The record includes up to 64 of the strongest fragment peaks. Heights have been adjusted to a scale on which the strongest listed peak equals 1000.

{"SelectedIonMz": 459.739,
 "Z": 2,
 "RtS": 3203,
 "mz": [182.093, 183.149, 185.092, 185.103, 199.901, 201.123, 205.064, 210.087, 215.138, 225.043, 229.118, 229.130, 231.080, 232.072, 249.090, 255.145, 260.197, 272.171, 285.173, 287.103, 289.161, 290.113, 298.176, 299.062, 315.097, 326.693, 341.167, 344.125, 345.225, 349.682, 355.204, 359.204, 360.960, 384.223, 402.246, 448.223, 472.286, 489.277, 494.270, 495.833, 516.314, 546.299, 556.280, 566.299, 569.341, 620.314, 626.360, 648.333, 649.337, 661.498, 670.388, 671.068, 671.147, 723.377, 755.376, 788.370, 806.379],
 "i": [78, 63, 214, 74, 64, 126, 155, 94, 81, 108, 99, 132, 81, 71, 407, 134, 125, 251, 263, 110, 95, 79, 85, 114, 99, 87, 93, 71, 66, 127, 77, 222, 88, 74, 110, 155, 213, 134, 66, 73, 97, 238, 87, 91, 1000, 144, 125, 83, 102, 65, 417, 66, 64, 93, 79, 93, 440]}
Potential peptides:
#1 M(+15.99)TTPLSPR | secure
Chemical formula: C38H67N11O13S
Observed mass: 917.463 Da
Termini: one end was not made by the enzyme
Order not fixed by the main ion series: M1-T2, P7-R8
Identified fragments:
185.092: b2-CH4SO
231.080: b2-H2O
249.090: b2
255.145: y2-NH3
272.171: y2
285.173: y5^2
298.176: internal PLS
326.693: y6-H2O^2
359.204: y3
472.286: y4
569.341: y5
670.388: y6

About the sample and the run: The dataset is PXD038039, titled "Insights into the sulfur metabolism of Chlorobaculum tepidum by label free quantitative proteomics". Origin (species): Chlorobaculum tepidum TLS. Recorded for this sample: material: whole cell lysate; time: 40 hours post incubation. Proteins were subjected to digestion with trypsin. Tandem mass spectra were obtained by HCD.